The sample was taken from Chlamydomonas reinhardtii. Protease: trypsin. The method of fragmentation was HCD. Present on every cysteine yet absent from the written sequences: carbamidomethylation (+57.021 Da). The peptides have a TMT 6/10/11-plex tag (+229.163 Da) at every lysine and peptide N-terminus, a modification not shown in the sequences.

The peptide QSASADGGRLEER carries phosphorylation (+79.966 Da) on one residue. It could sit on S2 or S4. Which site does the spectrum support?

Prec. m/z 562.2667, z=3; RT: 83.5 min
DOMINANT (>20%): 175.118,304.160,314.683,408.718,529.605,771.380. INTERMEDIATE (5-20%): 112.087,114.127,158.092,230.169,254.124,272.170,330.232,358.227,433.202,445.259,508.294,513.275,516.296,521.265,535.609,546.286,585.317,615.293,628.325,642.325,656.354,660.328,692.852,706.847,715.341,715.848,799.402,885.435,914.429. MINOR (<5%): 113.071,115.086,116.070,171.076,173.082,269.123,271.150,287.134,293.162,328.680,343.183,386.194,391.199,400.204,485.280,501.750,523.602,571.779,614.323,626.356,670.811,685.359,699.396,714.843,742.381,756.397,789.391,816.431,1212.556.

With the modification at S4, the peptide reads QSAS[Phospho]ADGGRLEER. What is seen for b2 at 445.259 and b3 at 516.296 fits S4 and does not fit S2.

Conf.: 99%
Peak annotations:
m/z 112.09: imm. R-NH3
m/z 158.09: y1-NH3
m/z 175.12: y1
m/z 230.17: tag ion
m/z 271.15: int(GGR)
m/z 287.13: y2-NH3
m/z 304.16: y2
m/z 330.23: a1
m/z 343.18: y5-NH3++
m/z 358.23: b1
m/z 400.20: y7-NH3++
m/z 408.72: y7++
m/z 433.20: y3
m/z 445.26: b2
m/z 501.75: y9++
m/z 516.30: b3
m/z 521.27: b9-H3PO4++
m/z 529.61: precursor-H3PO4+++
m/z 546.29: y4
m/z 571.78: y11-H3PO4++
m/z 585.32: b4-H3PO4
m/z 615.29: y12-H3PO4++
m/z 642.33: b11-H3PO4++
m/z 656.35: b5-H3PO4
m/z 685.36: y5-NH3
m/z 706.85: b12-H3PO4++
m/z 742.38: y6-NH3
m/z 771.38: b6-H3PO4
m/z 799.40: y7-NH3
m/z 816.43: y7
m/z 914.43: y8-NH3